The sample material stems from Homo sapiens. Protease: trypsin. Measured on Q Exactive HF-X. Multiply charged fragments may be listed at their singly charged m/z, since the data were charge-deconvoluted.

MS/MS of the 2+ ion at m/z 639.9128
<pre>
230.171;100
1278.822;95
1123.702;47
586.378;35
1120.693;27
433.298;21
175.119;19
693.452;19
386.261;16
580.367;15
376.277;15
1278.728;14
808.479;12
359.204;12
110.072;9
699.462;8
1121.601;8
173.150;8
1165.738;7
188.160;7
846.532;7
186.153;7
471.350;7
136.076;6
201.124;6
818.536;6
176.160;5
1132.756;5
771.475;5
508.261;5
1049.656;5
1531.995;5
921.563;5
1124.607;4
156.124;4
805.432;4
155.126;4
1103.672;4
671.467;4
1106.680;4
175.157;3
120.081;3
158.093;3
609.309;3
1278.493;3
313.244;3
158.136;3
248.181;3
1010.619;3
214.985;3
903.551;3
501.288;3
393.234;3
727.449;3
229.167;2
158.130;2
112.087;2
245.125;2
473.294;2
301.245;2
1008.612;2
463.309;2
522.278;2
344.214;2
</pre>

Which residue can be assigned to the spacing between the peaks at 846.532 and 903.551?
Taking the difference yields 57.019, in agreement with glycine (G), residue mass 57.021.

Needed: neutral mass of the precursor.
First m/z − 1.00728, then × 2: 1277.811 Da.

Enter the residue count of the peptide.
Residue count: 7.

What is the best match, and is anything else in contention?
LK[+229.1629]DLFGK[+229.1629]
Posterior probability: 0.99

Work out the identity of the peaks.
- imm F, 120.08
- whole tag, 230.17
- y1, 376.28
- y2, 433.30
- b2, 471.35
- y3, 580.37
- b3, 586.38
- a4, 671.47
- y4, 693.45
- b4, 699.46
- y5, 808.48
- a5, 818.54
- b5, 846.53
- b6, 903.55
- y6, 1165.74
- prec, 1278.82

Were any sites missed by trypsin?
Missed after K2; count 1.

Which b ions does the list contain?
b2, b3, b4, b5 and b6.